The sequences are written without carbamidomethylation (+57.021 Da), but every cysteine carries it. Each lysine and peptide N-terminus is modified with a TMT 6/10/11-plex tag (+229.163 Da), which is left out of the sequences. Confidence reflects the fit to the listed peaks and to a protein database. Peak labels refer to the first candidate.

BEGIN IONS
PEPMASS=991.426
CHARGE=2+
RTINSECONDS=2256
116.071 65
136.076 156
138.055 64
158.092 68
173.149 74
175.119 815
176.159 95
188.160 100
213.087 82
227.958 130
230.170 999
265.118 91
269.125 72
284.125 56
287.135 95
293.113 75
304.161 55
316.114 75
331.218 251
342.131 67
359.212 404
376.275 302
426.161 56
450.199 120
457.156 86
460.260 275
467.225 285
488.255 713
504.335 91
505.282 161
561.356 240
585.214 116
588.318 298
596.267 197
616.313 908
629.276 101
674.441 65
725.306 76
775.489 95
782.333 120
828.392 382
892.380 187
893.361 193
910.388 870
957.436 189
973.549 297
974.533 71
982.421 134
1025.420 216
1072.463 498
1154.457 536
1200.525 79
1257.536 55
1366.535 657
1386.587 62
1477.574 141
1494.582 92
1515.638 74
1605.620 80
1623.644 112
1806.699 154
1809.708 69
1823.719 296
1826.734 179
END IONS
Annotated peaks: imm Y = 136.08 | y1-NH3 = 158.09 | y1 = 175.12 | int PD = 213.09 | intact tag = 230.17 | int EY-CO = 265.12 | y2-NH3 = 287.14 | int EY = 293.11 | y2 = 304.16 | int GEE = 316.11 | a1 = 331.22 | int PDE = 342.13 | b1 = 359.21 | y3-NH3 = 450.20 | int PDED = 457.16 | a2 = 460.26 | y3 = 467.23 | b2 = 488.26 | int PDEDQ = 585.21 | a3 = 588.32 | y4 = 596.27 | b3 = 616.31 | y5 = 725.31 | y6 = 782.33 | b5 = 828.39 | y7-H2O = 892.38 | y7-NH3 = 893.36 | y7 = 910.39 | b6 = 957.44 | precursor-H2O++ = 982.42 | y8 = 1025.42 | b7 = 1072.46 | y9 = 1154.46 | b8 = 1200.53 | b9 = 1257.54 | y11 = 1366.54 | b10 = 1386.59 | y12-NH3 = 1477.57 | b11 = 1515.64 | y13-H2O = 1605.62 | y13 = 1623.64
Interpretation: EEQPDEDQGEEYER (very strong)
Calculated mass: 1980.8388 Da | Intensity explained: 79% | Backbone bonds with an ion: 12 of 13 | Measured neutral mass: 1980.837 Da | Order not shown by the fragments: P4-D5

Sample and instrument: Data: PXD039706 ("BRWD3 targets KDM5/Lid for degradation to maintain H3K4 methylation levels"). Sample from Drosophila melanogaster. Recorded for this sample: material: embryos; time: 18-24 h after egg laying; extract: anti-HA immunoprecipitation; mixed conditions: BRWD3-HA IP and Oregon-R control IP, 3 replicates each. Digestion: trypsin. The instrument in this experiment was Orbitrap Fusion; ions were fragmented by HCD.